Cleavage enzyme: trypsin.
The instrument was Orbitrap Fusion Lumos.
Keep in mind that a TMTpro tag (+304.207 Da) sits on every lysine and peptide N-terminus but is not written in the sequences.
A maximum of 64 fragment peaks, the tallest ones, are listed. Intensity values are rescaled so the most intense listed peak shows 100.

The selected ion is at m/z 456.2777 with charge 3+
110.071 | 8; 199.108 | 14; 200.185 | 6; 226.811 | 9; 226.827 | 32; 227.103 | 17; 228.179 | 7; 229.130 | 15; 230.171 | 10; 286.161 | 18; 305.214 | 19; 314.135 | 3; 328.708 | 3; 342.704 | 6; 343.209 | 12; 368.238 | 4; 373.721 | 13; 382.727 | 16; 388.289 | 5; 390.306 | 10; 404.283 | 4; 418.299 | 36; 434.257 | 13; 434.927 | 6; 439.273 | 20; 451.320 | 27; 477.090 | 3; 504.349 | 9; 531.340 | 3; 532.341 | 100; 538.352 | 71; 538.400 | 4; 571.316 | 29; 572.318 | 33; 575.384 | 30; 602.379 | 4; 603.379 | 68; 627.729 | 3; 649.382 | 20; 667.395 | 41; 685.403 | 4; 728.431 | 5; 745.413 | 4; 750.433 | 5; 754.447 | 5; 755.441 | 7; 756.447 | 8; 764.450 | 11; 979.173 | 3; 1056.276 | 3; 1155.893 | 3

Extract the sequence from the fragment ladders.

The neutral mass is 1365.811 Da for the 3+ precursor at m/z 456.2777.

Here is the y series, read from the C-terminus and starting from water plus a proton (19.018):
y1 451.320: +432.302 = K(+304.21)
y2 538.352: +87.032 = S
y3 667.395: +129.043 = E
y4 764.450: +97.055 = P
From: last y ion; to: whole peptide (MH+); difference: 602.37 = a gap (residues unknown)

Take a proton (1.007) as the start and read the b series from the N-terminus:
b1 418.299: +417.292 = L/I with the terminal +304.21
b2 532.341: +114.042 = N
b3 603.379: +71.038 = A

Result: LNAPESK, 1365.811 Da (calculated). Note that the steps do not separate L from I.

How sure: high, 99%
Marked peaks: b2 (532.341) | y2 (538.352) | b3 (603.379) | y3 (667.395) | b1 (418.299) | a3 (575.384) | y1 (451.320) | y3-H2O (649.382) | tag ion (305.214) | PE internal (227.103) | y4 2+ (382.727) | PE-CO internal (199.108) | y4-H2O 2+ (373.721) | y4 (764.450) | a1 (390.306) | a2 (504.349) | PES internal (314.135)